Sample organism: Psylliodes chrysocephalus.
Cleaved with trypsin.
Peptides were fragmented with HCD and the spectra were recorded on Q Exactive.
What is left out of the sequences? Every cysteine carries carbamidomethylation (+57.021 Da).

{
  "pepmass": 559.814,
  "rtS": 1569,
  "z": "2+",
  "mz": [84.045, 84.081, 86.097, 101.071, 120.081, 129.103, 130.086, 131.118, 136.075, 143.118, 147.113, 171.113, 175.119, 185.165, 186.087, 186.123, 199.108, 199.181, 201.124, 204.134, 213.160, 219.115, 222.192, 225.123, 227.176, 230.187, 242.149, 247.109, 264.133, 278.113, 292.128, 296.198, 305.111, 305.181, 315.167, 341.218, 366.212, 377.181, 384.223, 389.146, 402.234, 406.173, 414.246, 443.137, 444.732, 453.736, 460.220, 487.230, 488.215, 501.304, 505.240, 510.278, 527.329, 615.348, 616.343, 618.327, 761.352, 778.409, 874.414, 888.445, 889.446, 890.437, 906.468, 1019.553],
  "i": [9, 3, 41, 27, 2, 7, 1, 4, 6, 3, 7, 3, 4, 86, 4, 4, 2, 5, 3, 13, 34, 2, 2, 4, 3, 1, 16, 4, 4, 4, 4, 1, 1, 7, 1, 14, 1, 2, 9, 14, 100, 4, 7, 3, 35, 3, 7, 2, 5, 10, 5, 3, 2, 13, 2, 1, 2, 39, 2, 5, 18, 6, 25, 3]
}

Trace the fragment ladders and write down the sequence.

The 2+ precursor at m/z 559.814 corresponds to a neutral mass of 1117.613 Da.

Reading from the C-terminal end, the y series starts at water plus a proton (19.018):
y1 147.113: +128.095 = K
y2 204.134: +57.021 = G
y3 305.181: +101.047 = T
y4 402.234: +97.053 = P
y5 501.304: +99.070 = V
y6 615.348: +114.044 = N
y7 778.409: +163.061 = Y
y8 906.468: +128.059 = Q
y9 1019.553: +113.085 = L/I
The gap from the last y ion to the whole peptide (MH+) is 99.07, which corresponds to V

Beginning at a proton (1.007), read the b ions from the N-terminus:
b2 213.160: +212.153 = a gap consistent with L/I + V
b3 341.218: +128.058 = Q
b5 618.327: +277.109 = a gap consistent with N + Y

So the match is VLQYNVPTGK, and its mass works out to 1117.613 Da. The masses do not tell L from I, so that choice is not read from the ladders.

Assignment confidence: 99%
Peaks accounted for: y1 = 147.113, y2 = 204.134, y3 = 305.181, y4 = 402.234, y5 = 501.304, y6 = 615.348, y7 = 778.409, y8 = 906.468, y8++ = 453.736, y9 = 1019.553, y9++ = 510.278, b2 = 213.160, b3 = 341.218, b5 = 618.327, y1-H2O = 129.103, y1-NH3 = 130.086, y2-H2O = 186.123, y4-H2O = 384.223, y5-H2O++ = 242.149, y8-H2O = 888.445, y8-NH3 = 889.446, y8-H2O++ = 444.732, a2 = 185.165, PT-CO internal = 171.113, PT internal = 199.108, QY-CO internal = 264.133, YN internal = 278.113, QY internal = 292.128, YNV internal = 377.181, QYN internal = 406.173, QYNV internal = 505.240, Imm-Q-NH3 = 84.045, Imm-K-NH3 = 84.081, Imm-L/I = 86.097, Imm-Q = 101.071, Imm-Y = 136.075